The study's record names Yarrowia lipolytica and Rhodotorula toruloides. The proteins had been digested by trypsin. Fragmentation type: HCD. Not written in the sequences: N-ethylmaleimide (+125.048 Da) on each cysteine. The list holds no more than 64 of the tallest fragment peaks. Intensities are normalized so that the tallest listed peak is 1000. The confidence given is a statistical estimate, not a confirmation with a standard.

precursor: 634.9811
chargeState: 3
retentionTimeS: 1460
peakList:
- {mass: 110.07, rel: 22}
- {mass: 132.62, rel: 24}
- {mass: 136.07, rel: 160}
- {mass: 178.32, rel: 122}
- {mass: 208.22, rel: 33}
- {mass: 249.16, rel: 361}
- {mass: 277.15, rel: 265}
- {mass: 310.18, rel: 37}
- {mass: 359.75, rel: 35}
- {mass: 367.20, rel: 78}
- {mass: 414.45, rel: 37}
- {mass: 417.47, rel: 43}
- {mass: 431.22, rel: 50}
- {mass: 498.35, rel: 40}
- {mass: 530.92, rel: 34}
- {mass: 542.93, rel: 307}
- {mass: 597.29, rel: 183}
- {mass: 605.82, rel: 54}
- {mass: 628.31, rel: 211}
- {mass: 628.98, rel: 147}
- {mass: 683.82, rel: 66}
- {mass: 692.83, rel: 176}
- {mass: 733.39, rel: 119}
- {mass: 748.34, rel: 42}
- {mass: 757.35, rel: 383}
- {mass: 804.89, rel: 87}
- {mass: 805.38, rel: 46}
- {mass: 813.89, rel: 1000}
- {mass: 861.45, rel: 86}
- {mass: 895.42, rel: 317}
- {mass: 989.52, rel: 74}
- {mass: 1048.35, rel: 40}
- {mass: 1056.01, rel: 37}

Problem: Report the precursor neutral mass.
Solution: Evaluating 3 × (m/z − 1.00728) gives 1901.921 Da.

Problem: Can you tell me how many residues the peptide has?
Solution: Number of residues: 18.

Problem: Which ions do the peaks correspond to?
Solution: {"y5++": 310.18, "y7+ +GG": 733.39, "y7++": 367.20, "y9+ +GA": 861.45, "y9++": 431.22, "y11+ +GA": 989.52, "y13++ +HE": 628.31, "y14++ +E": 692.83, "y15++ +E": 757.35, "y16++ +L": 813.89, "y16+++": 542.93, "y17++ +Y": 895.42, "y17+++": 597.29, "b2+ +LY": 277.15, "y14-H2O++": 683.82, "y15-H2O++": 748.34, "y16-H2O++": 804.89, "y16-NH3++": 805.38, "a2+": 249.16, "prec-H2O+++": 628.98, "immonium H": 110.07, "immonium Y": 136.07}

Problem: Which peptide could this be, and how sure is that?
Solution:
1) LYLEEHEGAGAGGSTQRK (confident)